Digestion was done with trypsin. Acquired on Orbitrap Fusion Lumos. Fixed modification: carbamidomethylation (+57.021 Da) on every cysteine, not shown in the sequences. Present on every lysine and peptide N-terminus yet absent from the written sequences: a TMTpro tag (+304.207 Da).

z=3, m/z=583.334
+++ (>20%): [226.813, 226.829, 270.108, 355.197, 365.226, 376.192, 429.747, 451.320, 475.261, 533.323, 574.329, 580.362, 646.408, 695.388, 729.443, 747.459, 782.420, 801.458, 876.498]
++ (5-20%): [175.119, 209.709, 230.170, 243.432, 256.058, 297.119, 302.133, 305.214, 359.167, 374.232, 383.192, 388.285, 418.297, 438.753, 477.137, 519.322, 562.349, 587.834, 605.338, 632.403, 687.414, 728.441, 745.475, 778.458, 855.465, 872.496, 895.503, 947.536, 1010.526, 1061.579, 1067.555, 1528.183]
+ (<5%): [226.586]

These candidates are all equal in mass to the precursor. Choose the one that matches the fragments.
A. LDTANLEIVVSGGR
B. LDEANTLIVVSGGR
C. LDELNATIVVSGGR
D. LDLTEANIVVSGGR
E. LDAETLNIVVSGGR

The answer is D.

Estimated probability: 0.99
Marked peaks: 175.119 -> y1, 302.133 -> int(TEA), 305.214 -> tag ion, 359.167 -> y4-NH3, 376.192 -> y4, 418.297 -> b1, 475.261 -> y5, 533.323 -> b2, 574.329 -> y6, 646.408 -> b3, 687.414 -> y7, 729.443 -> b4-H2O, 747.459 -> b4, 801.458 -> y8, 855.465 -> y9-NH3, 872.496 -> y9, 876.498 -> b5, 947.536 -> b6, 1061.579 -> b7